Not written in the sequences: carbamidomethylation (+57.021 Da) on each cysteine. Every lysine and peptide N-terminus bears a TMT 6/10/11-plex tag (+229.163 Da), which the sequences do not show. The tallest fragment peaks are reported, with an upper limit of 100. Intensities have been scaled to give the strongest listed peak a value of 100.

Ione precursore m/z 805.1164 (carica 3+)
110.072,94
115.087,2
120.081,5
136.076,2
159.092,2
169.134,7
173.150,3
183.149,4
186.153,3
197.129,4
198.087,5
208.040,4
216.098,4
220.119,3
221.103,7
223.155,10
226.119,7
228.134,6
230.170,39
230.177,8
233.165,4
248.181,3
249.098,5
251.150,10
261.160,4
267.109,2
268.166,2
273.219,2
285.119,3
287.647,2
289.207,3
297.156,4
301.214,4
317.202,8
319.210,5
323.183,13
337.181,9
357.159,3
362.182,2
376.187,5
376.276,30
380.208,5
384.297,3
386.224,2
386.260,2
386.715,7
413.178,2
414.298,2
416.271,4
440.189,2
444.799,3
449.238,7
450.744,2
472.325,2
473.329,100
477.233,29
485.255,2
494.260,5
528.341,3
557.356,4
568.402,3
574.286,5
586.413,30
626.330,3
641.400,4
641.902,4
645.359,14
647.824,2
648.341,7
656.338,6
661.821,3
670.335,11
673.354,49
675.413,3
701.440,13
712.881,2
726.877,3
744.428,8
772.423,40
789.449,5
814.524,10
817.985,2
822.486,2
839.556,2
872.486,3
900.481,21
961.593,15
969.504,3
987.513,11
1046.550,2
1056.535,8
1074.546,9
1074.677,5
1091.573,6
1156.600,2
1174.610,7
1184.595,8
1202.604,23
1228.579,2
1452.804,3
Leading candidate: SCPVVQSSQHLFLDLPK
Confidence: very high
Close rivals: n/a
Modifications: only the fixed ones | Calculated monoisotopic mass: 2412.3241 Da | Mass error: +1.4 ppm | Precursor neutral mass: 2412.327 Da | Order taken from the database: none
Fragment ions:
Imm-H: 110.07
Imm-F: 120.08
internal PV-CO: 169.13
internal PV: 197.13
internal QS-H2O: 198.09
internal QS: 216.10
internal HL-CO: 223.16
internal VQ: 228.13
cleaved tag: 230.17
internal LF-CO: 233.17
internal HL: 251.15
internal LF: 261.16
a1: 289.21
b1: 317.20
internal CPV: 357.16
internal FLD: 376.19
y1: 376.28
internal SSQH: 440.19
a2: 449.24
y2: 473.33
b2: 477.23
y3-H2O: 568.40
b3: 574.29
y3: 586.41
a4: 645.36
b10-NH3++: 661.82
b10++: 670.34
b4: 673.35
y4: 701.44
b11++: 726.88
a5: 744.43
b5: 772.42
y5: 814.52
a6: 872.49
b6: 900.48
y6: 961.59
b7-H2O: 969.50
b7: 987.51
a8: 1046.55
b8-H2O: 1056.54
b8: 1074.55
y7: 1074.68
a9: 1174.61
b9-H2O: 1184.60
b9: 1202.60

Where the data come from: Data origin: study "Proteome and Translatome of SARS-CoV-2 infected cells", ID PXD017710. Taxonomy: Homo sapiens. Sample details: run type: fraction series; material: cells; fraction: 8. Proteins were cut into peptides with trypsin. Instrument and fragmentation method: Q Exactive HF, HCD.